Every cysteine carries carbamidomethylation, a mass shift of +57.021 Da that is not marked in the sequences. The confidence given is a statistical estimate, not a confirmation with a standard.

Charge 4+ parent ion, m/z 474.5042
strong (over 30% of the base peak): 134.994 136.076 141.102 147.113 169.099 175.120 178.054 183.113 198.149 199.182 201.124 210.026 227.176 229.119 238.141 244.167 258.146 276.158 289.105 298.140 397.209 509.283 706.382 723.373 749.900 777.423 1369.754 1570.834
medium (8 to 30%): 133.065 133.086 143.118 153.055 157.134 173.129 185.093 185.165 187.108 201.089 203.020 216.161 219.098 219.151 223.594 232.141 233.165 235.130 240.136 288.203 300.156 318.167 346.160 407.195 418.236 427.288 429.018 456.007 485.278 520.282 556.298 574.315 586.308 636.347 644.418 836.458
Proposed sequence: LDPAEVVKEHASVIMEK [0.99]
Modified residues: none
Precursor mass error: +0.4 ppm
Matched intensity: 31%
Bond coverage: 10 of 16
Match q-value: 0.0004
Annotation:
a(2): 201.124
b(2): 229.119
y(1): 147.113
y(2)-H2O: 258.146
y(6): 706.382
y(12): 1369.754
b(4): 397.209
y(2): 276.158
internal-PAE: 298.140
y(7): 777.423
y(13)²⁺: 749.900
y(3): 407.195
y(4): 520.282
y(15)³⁺: 556.298
internal-AEV: 300.156
b(8)-NH3²⁺: 418.236
y(10)²⁺: 586.308

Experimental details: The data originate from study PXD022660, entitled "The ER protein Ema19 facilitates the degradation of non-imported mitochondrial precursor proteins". The study covers Chlamydomonas reinhardtii and Saccharomyces cerevisiae. Experimental condition: material: cell lysate; medium: full medium with 2% glucose; extract: GFP-Trap co-immunoprecipitation, on-bead tryptic digest. Proteins were cut into peptides with trypsin. Data were collected on Q Exactive HF. Fragment m/z values are singly charged equivalents where a charge could be assigned, and as recorded otherwise.